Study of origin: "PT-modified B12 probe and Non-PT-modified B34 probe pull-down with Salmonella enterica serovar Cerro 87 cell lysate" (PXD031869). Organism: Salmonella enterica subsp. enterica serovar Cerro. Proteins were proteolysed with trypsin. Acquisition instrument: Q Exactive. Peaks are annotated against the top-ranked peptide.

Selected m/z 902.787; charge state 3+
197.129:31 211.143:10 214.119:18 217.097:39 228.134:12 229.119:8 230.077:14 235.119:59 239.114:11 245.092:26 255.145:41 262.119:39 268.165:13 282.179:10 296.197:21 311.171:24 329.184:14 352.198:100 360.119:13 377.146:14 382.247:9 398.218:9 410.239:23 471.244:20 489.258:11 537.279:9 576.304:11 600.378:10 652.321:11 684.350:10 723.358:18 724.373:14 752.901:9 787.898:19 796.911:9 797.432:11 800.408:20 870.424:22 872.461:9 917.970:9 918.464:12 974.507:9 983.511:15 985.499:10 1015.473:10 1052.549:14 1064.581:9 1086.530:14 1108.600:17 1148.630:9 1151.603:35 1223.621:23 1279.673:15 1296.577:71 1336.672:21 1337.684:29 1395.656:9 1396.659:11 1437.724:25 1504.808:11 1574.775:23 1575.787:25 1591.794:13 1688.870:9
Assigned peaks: 255.15 = y2; 352.20 = y3; 489.26 = y4; 652.32 = y5; 723.36 = y6; 870.42 = y7; 983.51 = y8; 1151.60 = y10; 576.30 = y10++; 1336.67 = y13; 1437.72 = y14; 1574.78 = y15; 787.90 = y15++; 917.97 = y17++; 974.51 = y18++; 262.12 = b2; 377.15 = b3; 471.24 = y4-H2O; 245.09 = b2-NH3; 360.12 = b3-NH3; 268.17 = int. GPI; 282.18 = int. PAL; 398.22 = int. FIH; 918.46 = y17++ isotope; 1337.68 = y13 isotope; 1575.79 = y15 isotope
Ranked matches:
1) FNDDGPILFIHTGGAPALFAYHPHV: confident, 99%
PTMs: none | Formula: C129H180N32O33 | Explained intensity: 48% | Bonds covered: 15 of 24 | Precursor neutral mass: 2705.339 Da